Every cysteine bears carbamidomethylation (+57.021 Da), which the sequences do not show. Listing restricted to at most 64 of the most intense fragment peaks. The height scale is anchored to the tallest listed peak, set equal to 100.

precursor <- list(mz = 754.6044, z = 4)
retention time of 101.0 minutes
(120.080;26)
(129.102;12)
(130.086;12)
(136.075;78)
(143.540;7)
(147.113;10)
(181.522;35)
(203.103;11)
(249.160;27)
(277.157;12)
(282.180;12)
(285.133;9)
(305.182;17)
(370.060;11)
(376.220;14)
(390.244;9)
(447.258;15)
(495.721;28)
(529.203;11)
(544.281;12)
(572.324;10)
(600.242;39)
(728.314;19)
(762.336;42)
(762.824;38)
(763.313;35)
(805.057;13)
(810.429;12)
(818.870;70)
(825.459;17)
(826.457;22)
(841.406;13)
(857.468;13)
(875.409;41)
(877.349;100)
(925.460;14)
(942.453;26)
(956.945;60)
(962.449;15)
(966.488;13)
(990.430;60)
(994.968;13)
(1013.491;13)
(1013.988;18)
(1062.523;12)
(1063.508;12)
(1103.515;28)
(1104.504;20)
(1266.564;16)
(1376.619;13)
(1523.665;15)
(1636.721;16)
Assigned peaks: y1 +K 147.113, y3 +GT 305.182, y4 +A 376.220, y5 +A 447.258, y8 +YTV 810.429, y9 +D 925.460, y10 +H 1062.523, y14 1523.665, y14^2 762.336, y15 +L 1636.721, y15^2 818.870, y16^2 +I 875.409, y17^2 +Y 956.945, y18^2 +L 1013.491, b2 +HF 285.133, b4 +ED 529.203, b5 +A 600.242, b6 +Y 763.313, b7 +N 877.349, b8 +L 990.430, b8^2 495.721, b9 +L 1103.515, b10 +Y 1266.564, y1-18 129.102, y1-17 130.086, int. LY-28 249.160, int. LY 277.157, imm F 120.080, imm Y 136.075, y18^2+i 1013.988
Sequence: HFEDAYNLLYILCGEDHDYTVAAGTK 0.99
Formula: C135H195N33O44S | Monoisotopic mass: 3014.3756 Da | Cleavages seen: 17 of 25 | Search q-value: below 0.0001 | Protein match: Apical complex lysine methyltransferase (TGME49_216080, A0A125YQK8)

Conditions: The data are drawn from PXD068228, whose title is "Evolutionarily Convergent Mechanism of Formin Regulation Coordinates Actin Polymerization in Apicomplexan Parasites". Organism: Toxoplasma gondii ME49. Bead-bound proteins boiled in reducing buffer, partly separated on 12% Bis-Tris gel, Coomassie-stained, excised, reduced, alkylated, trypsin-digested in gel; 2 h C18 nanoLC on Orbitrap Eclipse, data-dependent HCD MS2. Conditions of this sample: strain: ME49; extract: in-gel tryptic digest. Enzyme: trypsin. Spectra from Orbitrap Eclipse.